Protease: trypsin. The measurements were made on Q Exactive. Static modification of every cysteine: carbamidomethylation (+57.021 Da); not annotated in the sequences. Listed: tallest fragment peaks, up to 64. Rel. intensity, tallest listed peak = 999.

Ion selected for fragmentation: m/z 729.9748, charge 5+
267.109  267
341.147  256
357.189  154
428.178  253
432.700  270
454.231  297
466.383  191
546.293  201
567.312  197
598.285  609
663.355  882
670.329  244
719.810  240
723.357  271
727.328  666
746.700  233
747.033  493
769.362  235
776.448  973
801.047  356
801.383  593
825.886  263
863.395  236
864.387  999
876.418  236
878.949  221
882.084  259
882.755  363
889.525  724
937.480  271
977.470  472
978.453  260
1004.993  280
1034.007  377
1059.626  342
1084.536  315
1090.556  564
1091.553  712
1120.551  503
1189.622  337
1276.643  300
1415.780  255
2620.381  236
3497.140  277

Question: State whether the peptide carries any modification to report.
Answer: Yes, the peptide bears a heavy SILAC label on K1 and a heavy SILAC label on R31.

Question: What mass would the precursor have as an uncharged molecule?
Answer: Neutral mass: 3644.838 Da; formula: (m/z − 1.00728) × 5.

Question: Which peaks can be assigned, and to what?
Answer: y4 at 598.285 | y5 at 727.328 | y6 at 864.387 | y6 2+ at 432.700 | y7 at 977.470 | y8 at 1090.556 | y9 at 1189.622 | y10 at 1276.643 | y14 2+ at 878.949 | y16 2+ at 1004.993 | y16 3+ at 670.329 | y19 3+ at 746.700 | y20 3+ at 801.047 | y22 3+ at 882.084 | b6 at 663.355 | b7 at 776.448 | b8 at 889.525 | b10 at 1059.626 | int EH at 267.109 | int PNE at 341.147 | int LGW at 357.189 | int SPNE at 428.178 | int PNEL at 454.231 | int PNELI at 567.312 | y19 3+ 13C at 747.033 | y20 3+ 13C at 801.383 | y8 13C at 1091.553

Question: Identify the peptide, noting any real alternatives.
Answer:
  K(+8)VSPNELILGWYATGHDITEHSVLIHEYYSR(+10), confident

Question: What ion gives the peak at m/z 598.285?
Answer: Ion y4 is the peak at m/z 598.285: the last 4 residues (YYSR), charge 1+.

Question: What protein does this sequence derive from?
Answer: Eukaryotic translation initiation factor 3 subunit F (EIF3F, O00303), residues 162 to 192.